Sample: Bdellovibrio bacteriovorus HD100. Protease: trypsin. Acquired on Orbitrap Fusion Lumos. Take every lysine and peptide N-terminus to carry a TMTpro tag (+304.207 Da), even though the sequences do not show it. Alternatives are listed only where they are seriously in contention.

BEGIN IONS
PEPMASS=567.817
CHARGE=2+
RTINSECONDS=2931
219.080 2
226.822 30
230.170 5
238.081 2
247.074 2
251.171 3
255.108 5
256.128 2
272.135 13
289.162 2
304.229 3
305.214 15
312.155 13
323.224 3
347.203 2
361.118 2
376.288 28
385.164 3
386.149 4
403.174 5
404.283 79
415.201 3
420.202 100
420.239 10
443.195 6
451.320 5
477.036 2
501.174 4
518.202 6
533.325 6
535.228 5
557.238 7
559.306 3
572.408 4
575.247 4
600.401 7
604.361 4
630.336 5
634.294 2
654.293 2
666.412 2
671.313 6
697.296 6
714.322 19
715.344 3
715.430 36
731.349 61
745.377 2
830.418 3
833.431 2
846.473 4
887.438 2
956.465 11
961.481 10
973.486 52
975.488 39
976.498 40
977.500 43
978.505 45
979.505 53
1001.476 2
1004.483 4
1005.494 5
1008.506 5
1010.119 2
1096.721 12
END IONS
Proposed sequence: VPVDMNR [0.98]
Formula: C42[13C]7H84N12[15N]2O14S
Theoretical neutral mass: 1133.6188 Da
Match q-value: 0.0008
Protein match: Glucokinase (glk, Q6MNM4)
Residues: 34-40
Precursor neutral mass: 1133.619 Da
Order not fixed by the main ion series: N6-R7
Interpreted peaks: int DM-CO at 219.080 | int DM at 247.074 | y2-NH3 at 272.135 | y2 at 289.162 | intact tag at 305.214 | int PVD at 312.155 | int DMN at 361.118 | a1 at 376.288 | y3-NH3 at 403.174 | b1 at 404.283 | y3 at 420.202 | int PVDM at 443.195 | y4-NH3 at 518.202 | y4 at 535.228 | int PVDMN at 557.238 | precursor-NH3++ at 559.306 | a3 at 572.408 | b3 at 600.401 | y5 at 634.294 | y6-NH3 at 714.322 | b4 at 715.430 | y6 at 731.349 | b5 at 846.473